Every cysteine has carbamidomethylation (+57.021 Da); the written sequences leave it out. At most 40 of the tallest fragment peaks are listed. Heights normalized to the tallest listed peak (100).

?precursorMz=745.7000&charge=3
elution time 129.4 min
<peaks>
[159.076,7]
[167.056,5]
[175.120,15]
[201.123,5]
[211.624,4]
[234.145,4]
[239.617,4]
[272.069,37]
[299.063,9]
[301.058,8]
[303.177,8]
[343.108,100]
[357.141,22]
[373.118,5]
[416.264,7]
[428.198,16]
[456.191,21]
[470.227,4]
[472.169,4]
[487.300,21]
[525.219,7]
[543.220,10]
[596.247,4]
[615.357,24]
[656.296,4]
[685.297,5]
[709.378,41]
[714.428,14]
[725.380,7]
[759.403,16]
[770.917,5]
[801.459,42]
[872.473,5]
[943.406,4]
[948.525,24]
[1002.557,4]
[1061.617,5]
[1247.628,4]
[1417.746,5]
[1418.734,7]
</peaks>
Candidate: CQALSAADPGSDLFSVQALQR as its M+1 isotope
Posterior probability: 0.90
Mods: only the fixed ones
Elemental formula: C94H152N28O33S
Theoretical neutral mass: 2233.0797 Da
From protein: Spectrin alpha chain, erythrocytic 1 (SPTA1, P02549)
Observed mass: 2234.078 Da (M+1 peak)
Peak labels: 343.108 b(3)-NH3, 801.459 y(7), 709.378 y(13)++, 272.069 b(2)-NH3, 615.357 y(5), 948.525 y(8), 357.141 DPGS internal, 487.300 y(4), 456.191 b(4)-NH3, 175.120 y(1), 714.428 y(6), 543.220 b(5)-NH3, 303.177 y(2), 416.264 y(3), 159.076 SA internal, 1417.746 y(13), 685.297 b(7)-NH3, 1061.617 y(9), 201.123 LS internal, 470.227 PGSDL internal

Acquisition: Species of origin: Homo sapiens. The sample was digested using trypsin. Peptide fragmentation: HCD.